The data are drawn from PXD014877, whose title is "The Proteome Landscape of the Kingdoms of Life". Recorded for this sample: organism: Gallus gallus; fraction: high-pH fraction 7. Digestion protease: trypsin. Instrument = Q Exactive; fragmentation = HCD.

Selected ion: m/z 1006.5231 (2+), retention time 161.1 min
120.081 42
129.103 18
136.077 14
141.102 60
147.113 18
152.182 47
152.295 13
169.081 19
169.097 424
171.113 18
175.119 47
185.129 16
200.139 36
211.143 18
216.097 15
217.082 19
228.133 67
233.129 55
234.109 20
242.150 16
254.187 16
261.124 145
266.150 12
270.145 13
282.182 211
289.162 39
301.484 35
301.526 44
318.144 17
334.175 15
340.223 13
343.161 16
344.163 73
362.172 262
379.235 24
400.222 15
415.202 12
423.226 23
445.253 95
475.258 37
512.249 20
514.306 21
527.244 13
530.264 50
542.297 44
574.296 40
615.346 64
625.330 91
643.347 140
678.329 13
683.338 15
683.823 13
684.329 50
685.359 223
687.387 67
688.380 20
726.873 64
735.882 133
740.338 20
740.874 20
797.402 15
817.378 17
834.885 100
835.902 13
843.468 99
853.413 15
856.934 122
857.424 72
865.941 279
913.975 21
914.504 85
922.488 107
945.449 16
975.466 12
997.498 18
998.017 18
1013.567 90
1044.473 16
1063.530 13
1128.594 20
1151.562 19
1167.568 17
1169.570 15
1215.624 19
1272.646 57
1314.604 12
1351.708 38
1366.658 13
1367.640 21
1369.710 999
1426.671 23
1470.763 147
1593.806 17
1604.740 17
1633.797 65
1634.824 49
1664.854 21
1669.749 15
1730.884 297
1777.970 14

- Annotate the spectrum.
  1369.710: y15 | 169.097: b2 | 1730.884: y18 | 865.941: y18^2+ | 362.172: internal-PYT | 685.359: y15^2+ | 282.182: b3 | 1470.763: y16 | 261.124: internal-PY | 643.347: b6 | 735.882: y16^2+ | 856.934: y18-18^2+ | 922.488: y19^2+ | 843.468: y9 | 445.253: y5 | 625.330: b6-18 | 1013.567: y11 | 914.504: y10 | 344.163: internal-PYT-18 | 857.424: y18-17^2+ | 687.387: y7 | 228.133: internal-VAG | 726.873: y16-18^2+ | 141.102: a2 | 1272.646: y14 | 233.129: internal-PY-28 | 175.119: y1 | 542.297: b5 | 574.296: y6 | 289.162: y3 | 1351.708: y15-18 | 475.258: internal-LPYT | 379.235: b4 | 514.306: a5 | 913.975: y19-17^2+ | 1128.594: y12 | 1215.624: y13 | 1151.562: b12-18 | 171.113: internal-VA | 211.143: internal-LP | 998.017: precursor-17^2+ | 343.161: internal-TPGS | 254.187: a3 | 185.129: internal-AL | 1169.570: b12 | 136.077: immonium Y | 527.244: internal-PGSDVA

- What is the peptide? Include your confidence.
  PALPYTPGSDVAGVIEGVGGR, probability 0.99

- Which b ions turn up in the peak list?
  b2, b3, b4, b5, b6 and b12.

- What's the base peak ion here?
  The annotation at m/z 1369.710 is y15, which stands for the last 15 residues (PGSDVAGVIEGVGGR), charge 1+.

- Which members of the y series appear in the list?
  y1, y3, y5, y6, y7, y9, y10, y11, y12, y13, y14, y15, y16, y18 and y19.

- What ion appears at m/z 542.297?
  At m/z 542.297 the ion is b5, which denotes the first 5 residues (PALPY), charge 1+.